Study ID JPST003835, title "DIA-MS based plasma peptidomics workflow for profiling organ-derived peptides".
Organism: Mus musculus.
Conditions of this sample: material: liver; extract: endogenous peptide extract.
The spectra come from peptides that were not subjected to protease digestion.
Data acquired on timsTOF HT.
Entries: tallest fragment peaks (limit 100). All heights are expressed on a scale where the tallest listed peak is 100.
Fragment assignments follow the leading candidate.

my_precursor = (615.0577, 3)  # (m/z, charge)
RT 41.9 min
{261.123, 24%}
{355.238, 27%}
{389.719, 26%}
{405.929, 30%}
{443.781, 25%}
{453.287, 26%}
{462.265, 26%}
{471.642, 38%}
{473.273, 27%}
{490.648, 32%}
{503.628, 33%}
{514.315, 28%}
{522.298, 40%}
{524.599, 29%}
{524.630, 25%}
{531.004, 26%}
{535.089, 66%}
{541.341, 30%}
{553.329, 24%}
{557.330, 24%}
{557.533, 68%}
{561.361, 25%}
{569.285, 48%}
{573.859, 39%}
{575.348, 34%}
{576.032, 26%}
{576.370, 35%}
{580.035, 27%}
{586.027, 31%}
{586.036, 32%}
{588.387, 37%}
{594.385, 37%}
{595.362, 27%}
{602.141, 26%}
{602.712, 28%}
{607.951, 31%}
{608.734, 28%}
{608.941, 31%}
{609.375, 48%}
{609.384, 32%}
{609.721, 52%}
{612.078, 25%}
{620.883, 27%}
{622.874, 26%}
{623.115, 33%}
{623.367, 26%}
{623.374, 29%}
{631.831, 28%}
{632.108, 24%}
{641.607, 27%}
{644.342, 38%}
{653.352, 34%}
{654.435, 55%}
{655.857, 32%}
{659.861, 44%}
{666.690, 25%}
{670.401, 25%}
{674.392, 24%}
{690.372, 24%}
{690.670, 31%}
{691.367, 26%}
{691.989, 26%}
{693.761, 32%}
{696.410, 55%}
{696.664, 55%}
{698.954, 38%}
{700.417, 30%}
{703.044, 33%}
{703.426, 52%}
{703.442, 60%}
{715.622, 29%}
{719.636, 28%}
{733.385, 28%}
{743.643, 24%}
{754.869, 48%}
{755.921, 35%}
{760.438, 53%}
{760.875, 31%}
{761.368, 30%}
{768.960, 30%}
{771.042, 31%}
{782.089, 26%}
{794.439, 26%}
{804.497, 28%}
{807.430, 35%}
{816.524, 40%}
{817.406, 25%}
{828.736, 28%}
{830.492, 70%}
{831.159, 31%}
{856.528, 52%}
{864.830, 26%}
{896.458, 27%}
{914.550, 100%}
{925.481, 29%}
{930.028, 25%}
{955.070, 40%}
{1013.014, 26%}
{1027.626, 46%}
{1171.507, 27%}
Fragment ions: 575.348 [y5] | 703.442 [y6] | 816.524 [y7] | 595.362 [y10^2] | 654.435 [b6] | 914.550 [b8] | 1027.626 [b9] | 514.315 [b9^2] | 698.954 [b12^2] | 856.528 [b15^2] | 557.330 [y5-H2O] | 804.497 [b14-NH3^2] | 609.375 [precursor-NH3^3]
Call: ALLRVTPYILKKLDSI (90%)
PTMs: none; Chemical formula: C87H151N21O22; Theoretical neutral mass: 1842.1343 Da; Mass error: +9.2 ppm; Matched intensity: 17%; From protein: Mitochondrial import receptor subunit TOM5 homolog (Tomm5, B1AXP6); Position in protein: 36-51; Neutral mass: 1842.151 Da; Stretches of unproven order: A1-T6, P7-Y8, L13-S15